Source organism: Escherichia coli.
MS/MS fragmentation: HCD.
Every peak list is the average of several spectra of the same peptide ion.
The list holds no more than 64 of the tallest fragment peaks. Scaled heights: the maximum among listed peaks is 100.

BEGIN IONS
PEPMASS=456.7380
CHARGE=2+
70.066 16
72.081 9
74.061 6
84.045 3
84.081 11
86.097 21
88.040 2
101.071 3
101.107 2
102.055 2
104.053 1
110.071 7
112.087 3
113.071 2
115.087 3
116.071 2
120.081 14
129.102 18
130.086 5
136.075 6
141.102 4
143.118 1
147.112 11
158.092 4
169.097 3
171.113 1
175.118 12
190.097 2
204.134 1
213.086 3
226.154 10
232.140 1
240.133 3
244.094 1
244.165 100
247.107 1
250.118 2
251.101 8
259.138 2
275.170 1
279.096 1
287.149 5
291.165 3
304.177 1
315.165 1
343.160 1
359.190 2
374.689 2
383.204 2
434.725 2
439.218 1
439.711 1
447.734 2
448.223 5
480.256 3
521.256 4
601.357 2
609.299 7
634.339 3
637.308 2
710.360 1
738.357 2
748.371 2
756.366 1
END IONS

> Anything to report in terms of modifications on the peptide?
No, nothing to report.

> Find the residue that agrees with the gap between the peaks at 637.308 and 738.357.
The residue mass of threonine (T) is 101.048, which matches the gap of 101.049.

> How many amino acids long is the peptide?
Residues: 7.

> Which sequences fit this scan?
1) FREGFTR (confident, 99%)

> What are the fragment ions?
120.08 [imm(F)], 175.12 [y1], 609.30 [y5], 74.06 [imm(T)], 287.15 [b2-NH3], 448.22 [parent-NH3^2], 158.09 [y1-NH3], 112.09 [imm(R-NH3)], 480.26 [y4], 84.05 [imm(E-H2O)], 637.31 [b5], 374.69 [y6-NH3^2], 102.06 [imm(E)], 447.73 [parent-H2O^2], 748.37 [y6-NH3], 738.36 [b6], 383.20 [y6^2], 259.14 [y2-NH3], 710.36 [a6], 304.18 [b2]